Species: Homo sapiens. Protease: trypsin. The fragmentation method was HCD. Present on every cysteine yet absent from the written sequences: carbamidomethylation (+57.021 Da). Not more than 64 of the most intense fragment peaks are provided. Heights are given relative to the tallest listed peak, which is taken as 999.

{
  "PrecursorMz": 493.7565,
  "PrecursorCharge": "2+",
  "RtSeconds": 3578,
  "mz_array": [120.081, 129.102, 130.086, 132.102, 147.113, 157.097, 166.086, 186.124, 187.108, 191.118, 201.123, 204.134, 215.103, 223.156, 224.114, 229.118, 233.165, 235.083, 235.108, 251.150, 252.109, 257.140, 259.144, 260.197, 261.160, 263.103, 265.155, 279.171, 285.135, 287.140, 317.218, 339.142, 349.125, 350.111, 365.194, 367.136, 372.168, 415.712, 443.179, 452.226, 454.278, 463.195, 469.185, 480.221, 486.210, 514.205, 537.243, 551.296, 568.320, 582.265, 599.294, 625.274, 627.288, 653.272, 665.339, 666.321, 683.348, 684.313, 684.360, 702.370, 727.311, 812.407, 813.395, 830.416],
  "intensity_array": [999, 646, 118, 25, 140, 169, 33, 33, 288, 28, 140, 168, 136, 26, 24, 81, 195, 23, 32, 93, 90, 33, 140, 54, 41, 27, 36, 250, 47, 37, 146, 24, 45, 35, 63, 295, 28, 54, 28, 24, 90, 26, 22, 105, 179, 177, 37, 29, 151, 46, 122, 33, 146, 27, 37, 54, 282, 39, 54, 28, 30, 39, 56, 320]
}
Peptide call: (+43.01)-LFDNHLGK
Confidence: 99%
Alternative assignments: none found
Calculated mass: 985.4981 Da
Precursor mass error: +0.3 ppm
Bond coverage: 7 of 7
Order taken from the database: none
Ion assignments: 120.08 is F immonium | 129.10 is a1+ | 830.42 is y7+ | 367.14 is DNH internal | 187.11 is y2-NH3+ | 683.35 is y6+ | 514.21 is FDNH internal | 157.10 is b1+ | 204.13 is y2+ | 568.32 is y5+ | 317.22 is y3+ | 147.11 is y1+ | 130.09 is y1-NH3+ | 480.22 is DNHL internal | 251.15 is HL internal | 252.11 is NH internal | 454.28 is y4+ | 365.19 is NHL internal | 813.40 is y7-NH3+ | 415.71 is y7++ | 666.32 is y6-NH3+ | 812.41 is y7-H2O+ | 665.34 is y6-H2O+ | 186.12 is y2-H2O+ | 235.11 is FD-CO internal | 551.30 is y5-NH3+ | 653.27 is b5-NH3+ | 263.10 is FD internal | 223.16 is HL-CO internal | 224.11 is NH-CO internal